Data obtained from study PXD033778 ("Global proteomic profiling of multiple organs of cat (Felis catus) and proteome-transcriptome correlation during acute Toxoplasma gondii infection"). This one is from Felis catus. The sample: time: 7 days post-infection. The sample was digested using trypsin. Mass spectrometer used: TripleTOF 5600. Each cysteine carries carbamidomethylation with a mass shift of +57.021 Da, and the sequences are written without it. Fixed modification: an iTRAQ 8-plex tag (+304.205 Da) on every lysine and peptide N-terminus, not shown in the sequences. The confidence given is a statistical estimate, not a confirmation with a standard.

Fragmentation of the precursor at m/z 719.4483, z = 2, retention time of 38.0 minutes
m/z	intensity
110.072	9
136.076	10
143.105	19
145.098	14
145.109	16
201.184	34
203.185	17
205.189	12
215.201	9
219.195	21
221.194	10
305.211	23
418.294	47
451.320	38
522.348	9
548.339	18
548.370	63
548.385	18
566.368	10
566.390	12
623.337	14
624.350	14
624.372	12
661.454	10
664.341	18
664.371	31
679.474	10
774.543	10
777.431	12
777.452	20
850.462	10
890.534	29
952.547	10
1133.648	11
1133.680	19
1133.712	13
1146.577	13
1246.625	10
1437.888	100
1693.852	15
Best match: LMDLLPK
Conf.: fairly confident
Other contenders: IMDLLPK (doubtful)
These differ only by I and L, which have the same mass.
Modified residues: only the fixed ones
Elemental formula: C52[13C]14H116N14[15N]2O16S
Monoisotopic mass: 1436.8886 Da
Mass error: -4.6 ppm
Share of listed intensity explained: 34%
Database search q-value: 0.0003
Observed mass: 1436.882 Da
Order taken from the database: M2-D3
Peaks accounted for (top candidate):
intact tag	305.211
b_1	418.294
y_1	451.320
y_2	548.370
y_3	661.454
b_3	664.371
y_4	774.543
b_4	777.452
b_5	890.534